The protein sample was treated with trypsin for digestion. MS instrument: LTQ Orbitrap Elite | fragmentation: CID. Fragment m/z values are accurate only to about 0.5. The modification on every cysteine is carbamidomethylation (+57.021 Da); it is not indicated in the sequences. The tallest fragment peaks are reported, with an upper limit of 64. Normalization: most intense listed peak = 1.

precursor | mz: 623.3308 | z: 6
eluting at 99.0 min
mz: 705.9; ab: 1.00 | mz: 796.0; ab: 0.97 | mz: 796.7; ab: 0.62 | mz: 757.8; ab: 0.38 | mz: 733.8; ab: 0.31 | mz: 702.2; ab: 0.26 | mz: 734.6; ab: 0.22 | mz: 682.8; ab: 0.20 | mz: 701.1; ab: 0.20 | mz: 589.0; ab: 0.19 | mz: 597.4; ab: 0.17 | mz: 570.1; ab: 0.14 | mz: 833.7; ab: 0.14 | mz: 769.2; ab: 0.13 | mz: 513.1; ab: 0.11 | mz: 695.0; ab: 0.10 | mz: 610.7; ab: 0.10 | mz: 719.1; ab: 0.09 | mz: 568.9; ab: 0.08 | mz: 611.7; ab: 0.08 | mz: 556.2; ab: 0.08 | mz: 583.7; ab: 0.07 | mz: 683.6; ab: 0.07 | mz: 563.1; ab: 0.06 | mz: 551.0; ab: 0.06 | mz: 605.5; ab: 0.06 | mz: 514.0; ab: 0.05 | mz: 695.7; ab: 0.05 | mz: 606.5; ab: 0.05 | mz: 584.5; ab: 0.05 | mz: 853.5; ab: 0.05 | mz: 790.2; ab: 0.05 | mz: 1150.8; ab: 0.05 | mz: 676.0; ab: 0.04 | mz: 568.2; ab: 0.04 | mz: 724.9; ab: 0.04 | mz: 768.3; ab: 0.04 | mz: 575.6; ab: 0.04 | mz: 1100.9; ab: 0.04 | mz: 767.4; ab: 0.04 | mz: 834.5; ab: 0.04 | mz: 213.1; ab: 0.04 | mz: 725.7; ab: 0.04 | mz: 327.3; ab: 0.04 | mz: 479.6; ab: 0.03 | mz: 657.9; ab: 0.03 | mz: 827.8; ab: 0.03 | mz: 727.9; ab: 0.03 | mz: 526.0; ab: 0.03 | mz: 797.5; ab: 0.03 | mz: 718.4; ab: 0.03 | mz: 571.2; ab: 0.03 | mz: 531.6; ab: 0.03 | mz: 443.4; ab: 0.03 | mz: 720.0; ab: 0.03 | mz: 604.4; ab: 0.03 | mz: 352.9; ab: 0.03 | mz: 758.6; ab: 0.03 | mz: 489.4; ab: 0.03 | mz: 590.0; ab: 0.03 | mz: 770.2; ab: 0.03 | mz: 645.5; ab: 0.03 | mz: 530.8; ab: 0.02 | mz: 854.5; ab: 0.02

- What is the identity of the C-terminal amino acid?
  Arginine (R)

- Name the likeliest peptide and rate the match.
  LVNPEELKQDAIDAVEQHGIVFIDEIDKICKR
Posterior probability: 0.99

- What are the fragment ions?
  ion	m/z
b2	213.1
b3	327.3
y9^2+	589.0
y17-H2O^3+ or y17-NH3^3+	695.0
y17^3+	701.1
y11^2+	719.1
y18^3+ or b13^2+	733.8
y19^3+	757.8
b14^2+	769.2
y20^3+	796.0
y21^3+	833.7

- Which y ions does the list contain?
  y9, y11, y17, y19, y20 and y21.

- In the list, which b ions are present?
  b2, b3 and b14.

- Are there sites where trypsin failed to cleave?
  Cleavage did not occur after K8, K28 and K31; the total is 3.

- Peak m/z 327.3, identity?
  The ion b3 accounts for m/z 327.3: the first 3 residues (LVN), charge 1+.